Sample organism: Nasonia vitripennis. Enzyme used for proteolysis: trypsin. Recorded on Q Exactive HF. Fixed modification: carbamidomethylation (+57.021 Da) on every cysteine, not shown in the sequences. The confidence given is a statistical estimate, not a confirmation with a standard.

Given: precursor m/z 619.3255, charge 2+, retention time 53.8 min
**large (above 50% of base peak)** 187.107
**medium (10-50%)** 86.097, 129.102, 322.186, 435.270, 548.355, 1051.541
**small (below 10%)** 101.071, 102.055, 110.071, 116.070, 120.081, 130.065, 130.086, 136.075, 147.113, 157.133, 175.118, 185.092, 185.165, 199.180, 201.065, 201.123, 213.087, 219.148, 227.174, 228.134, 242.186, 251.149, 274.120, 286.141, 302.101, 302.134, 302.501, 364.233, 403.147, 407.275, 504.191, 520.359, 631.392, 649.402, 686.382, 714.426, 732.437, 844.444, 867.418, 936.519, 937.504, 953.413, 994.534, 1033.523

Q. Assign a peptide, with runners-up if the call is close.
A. ALHLLTTGEDPA
Confidence: 99%

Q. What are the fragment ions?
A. {"y2": 187.107, "y3": 302.134, "b3": 322.186, "b4": 435.270, "b5": 548.355, "b6": 649.402, "b9": 936.519, "b10": 1051.541, "b6-H2O": 631.392, "b7-H2O": 732.437, "b10-H2O": 1033.523, "a2": 157.133, "a4": 407.275, "a5": 520.359, "int DP-CO": 185.092, "int LL-CO": 199.180, "int DP": 213.087, "int LL": 227.174, "int LH": 251.149, "int LHL": 364.233, "int TGED": 403.147, "immonium L/I": 86.097, "immonium E": 102.055, "immonium H": 110.071}

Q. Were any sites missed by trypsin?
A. No missed sites.

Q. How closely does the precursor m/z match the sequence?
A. The error is +1.2 ppm relative to the theoretical m/z of 619.3248.

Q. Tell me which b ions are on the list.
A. b3, b4, b5, b6, b9 and b10.

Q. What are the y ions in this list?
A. y2 and y3.